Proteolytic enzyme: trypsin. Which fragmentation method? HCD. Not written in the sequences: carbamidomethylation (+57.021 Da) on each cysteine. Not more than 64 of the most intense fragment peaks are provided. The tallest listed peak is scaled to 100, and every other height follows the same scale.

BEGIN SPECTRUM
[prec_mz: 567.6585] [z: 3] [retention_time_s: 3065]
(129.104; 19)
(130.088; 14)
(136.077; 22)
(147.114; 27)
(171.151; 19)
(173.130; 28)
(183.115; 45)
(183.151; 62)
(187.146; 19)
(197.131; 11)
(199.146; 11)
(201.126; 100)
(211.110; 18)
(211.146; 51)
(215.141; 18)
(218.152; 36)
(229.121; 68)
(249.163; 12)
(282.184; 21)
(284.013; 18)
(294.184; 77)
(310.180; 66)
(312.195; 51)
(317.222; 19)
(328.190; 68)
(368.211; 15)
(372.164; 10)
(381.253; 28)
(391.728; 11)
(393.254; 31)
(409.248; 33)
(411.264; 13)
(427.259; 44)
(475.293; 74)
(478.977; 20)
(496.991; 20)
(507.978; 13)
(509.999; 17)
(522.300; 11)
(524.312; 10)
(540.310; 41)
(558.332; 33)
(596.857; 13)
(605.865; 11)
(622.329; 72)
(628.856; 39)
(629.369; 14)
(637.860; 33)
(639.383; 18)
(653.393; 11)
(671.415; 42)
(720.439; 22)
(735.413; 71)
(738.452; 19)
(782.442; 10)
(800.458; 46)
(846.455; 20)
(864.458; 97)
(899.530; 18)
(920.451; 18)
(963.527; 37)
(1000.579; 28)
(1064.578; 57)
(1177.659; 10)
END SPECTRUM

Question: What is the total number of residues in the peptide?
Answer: Residues: 16.

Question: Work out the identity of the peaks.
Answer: a2 (201.13); y8 (864.46); int. PLT-18 (294.18); y5 (475.29); y6 (622.33); y7 (735.41); b3 (328.19); b2 (229.12); b3-18 (310.18); int. PL-28 (183.15); y10 (1064.58); int. PLT (312.20); int. PL (211.15); y8-64 (800.46); b4 (427.26); y7-64 (671.42); int. PLTVE (540.31); y12-18^2 (628.86); y9 (963.53); y2 (218.15); b4-18 (409.25); y6-64 (558.33); y12^2 (637.86); y10-64 (1000.58); y1 (147.11); b7-18 (720.44); y8-18 (846.46); int. VV-28 (171.15); y1-18 (129.10); b7 (738.45); int. LT-28 (187.15); y3 (317.22); int. LT (215.14); b2-18 (211.11); y9-64 (899.53); y7^2 (368.21); y1-17 (130.09); int. VPLT (411.26); int. VV (199.15); y12-64^2 (605.87); int. PLTVEL (653.39); int. VP (197.13); y11 (1177.66); b5 (524.31)

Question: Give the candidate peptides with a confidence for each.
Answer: EVVVPLTVELM(+15.99)GTVAK - 0.99

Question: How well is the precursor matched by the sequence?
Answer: Error in ppm: +6.3 (calculated m/z 567.6549).

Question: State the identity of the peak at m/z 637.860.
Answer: Peak at m/z 637.860, assigned y12^2: the last 12 residues (PLTVELMGTVAK), charge 2+.

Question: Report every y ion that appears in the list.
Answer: y1, y2, y3, y5, y6, y7, y8, y9, y10, y11 and y12.

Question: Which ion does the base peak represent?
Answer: The signal at m/z 201.126 corresponds to a2, namely the first 2 residues (EV), charge 1+, minus CO.